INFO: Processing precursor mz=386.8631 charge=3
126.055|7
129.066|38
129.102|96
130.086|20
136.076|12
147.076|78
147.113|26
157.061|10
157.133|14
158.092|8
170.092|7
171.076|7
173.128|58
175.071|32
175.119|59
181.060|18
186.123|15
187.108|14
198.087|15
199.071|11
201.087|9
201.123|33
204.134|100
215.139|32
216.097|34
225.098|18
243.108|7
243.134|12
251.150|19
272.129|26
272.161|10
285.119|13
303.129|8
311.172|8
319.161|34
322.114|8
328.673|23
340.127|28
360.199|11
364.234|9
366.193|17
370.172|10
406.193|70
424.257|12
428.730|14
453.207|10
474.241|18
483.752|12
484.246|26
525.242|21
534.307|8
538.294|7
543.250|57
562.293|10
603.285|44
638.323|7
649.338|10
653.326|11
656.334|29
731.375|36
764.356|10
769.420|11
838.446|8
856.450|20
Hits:
* SSQSLLHSDGK, probability 99%
Molecular formula: C47H79N15O19 | Monoisotopic mass: 1157.5677 Da | Precursor mass error: -0.2 ppm | Share of listed intensity explained: 68% | Bonds covered: 9 of 10
Interpreted peaks: 129.102 y1-H2O, 130.086 y1-NH3, 147.076 a2, 147.113 y1, 157.061 b2-H2O, 173.128 int(SL-CO), 175.071 b2, 186.123 y2-H2O, 187.108 y2-NH3, 198.087 int(SQ-H2O), 201.123 int(SL), 204.134 y2, 216.097 int(SQ), 225.098 int(HS), 251.150 int(LH), 272.129 y5++, 285.119 b3-H2O, 303.129 b3, 319.161 y3, 322.114 int(HSD-H2O), 328.673 y6++, 340.127 int(HSD), 364.234 int(LLH), 406.193 y4, 428.730 y8++, 453.207 int(LHSD), 483.752 y9-H2O++, 484.246 y9-NH3++, 525.242 y5-H2O, 543.250 y5, 638.323 y6-H2O, 656.334 y6, 769.420 y7, 838.446 y8-H2O, 856.450 y8
Further peaks fit a co-eluting peptide: LEALKENGGAR (3+, m/z 386.55): 175.119 y1, 243.134 b2, 360.199 y4, 474.241 y5, 603.285 y6, 731.375 y7

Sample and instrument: This sample is of Homo sapiens origin. Sample conditions: material: cord blood serum; clinical group: HLA-conferred type 1 diabetes risk; time: birth. Enzyme: trypsin. Instrument used: Q Exactive HF. Fragmentation used: HCD.